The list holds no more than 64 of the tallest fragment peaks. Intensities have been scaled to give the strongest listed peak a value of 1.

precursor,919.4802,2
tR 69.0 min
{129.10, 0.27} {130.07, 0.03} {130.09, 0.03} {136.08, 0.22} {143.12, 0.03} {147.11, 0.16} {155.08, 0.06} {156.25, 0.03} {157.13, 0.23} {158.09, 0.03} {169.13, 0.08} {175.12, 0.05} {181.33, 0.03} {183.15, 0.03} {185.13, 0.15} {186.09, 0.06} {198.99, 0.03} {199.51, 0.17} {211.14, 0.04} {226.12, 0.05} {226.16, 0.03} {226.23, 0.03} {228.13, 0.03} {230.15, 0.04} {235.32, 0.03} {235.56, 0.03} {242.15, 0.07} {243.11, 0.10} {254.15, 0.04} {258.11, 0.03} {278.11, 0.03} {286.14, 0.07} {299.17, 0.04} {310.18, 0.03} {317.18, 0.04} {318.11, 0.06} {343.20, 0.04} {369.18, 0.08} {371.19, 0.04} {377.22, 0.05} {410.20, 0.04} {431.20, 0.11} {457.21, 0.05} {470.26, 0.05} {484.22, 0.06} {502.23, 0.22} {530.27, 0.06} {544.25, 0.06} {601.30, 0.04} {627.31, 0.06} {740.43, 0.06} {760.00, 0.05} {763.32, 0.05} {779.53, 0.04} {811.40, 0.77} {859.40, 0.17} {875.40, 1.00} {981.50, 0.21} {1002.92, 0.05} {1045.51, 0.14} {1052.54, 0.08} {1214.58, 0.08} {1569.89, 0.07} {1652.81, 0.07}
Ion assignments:
147.11  y_1 +K
310.18  y_2 +Y
859.40  y_7
1214.58  y_11
155.08  b_2 +GP
254.15  b_3 +V
129.10  y_1-H2O
130.09  y_1-NH3
226.16  a_3
136.08  imm(Y)
Interpretation: GPVSVAINAGLPSFSMYK (90%)
Molecular formula: C84H132N20O24S; Matched intensity: 17%; Backbone bonds with an ion: 6 of 17; Protein's organism: Schistosoma mansoni; Precursor neutral mass: 1836.946 Da

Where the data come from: Organism of origin: Schistosoma mansoni. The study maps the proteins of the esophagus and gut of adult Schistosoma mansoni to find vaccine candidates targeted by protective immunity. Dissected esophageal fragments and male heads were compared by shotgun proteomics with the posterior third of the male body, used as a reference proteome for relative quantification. Digestion: trypsin.